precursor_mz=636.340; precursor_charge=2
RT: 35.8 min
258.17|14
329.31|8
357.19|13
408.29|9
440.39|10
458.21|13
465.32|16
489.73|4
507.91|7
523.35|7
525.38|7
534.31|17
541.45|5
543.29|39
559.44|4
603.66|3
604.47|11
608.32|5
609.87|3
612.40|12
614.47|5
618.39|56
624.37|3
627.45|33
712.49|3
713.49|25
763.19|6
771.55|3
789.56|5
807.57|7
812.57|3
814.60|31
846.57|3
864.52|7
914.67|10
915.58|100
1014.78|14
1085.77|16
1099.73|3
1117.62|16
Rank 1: SVAVTTTM(ox)GPGVK(+8) [99%]
Formula: C47[13C]6H94N12[15N]2O19S | Calculated mass: 1270.6682 Da | Cleavages seen: 9 of 12 | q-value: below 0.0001 | Neutral mass: 1270.665 Da
Peak identities:
b3: 258.17
a4: 329.31
b4: 357.19
y4: 408.29
b5-18: 440.39
b5: 458.21
y5: 465.32
y10^2+: 507.91
y11-18^2+: 534.31
b6-18: 541.45
y11^2+: 543.29
b6: 559.44
y6: 612.40
precursor-18^2+: 627.45
y7: 713.49
b8-18: 789.56
b8: 807.57
y8: 814.60
b9-18: 846.57
b9: 864.52
y9: 915.58
y10: 1014.78
y11: 1085.77
b12-18: 1099.73
b12: 1117.62

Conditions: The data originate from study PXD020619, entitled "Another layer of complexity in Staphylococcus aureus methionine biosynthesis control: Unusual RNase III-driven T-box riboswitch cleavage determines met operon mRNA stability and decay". Species sampled: Staphylococcus aureus subsp. aureus str. Newman. Proteolysis was carried out with trypsin. MS/MS fragmentation: CID. Fragments were measured at unit resolution, so match them within 0.5 m/z.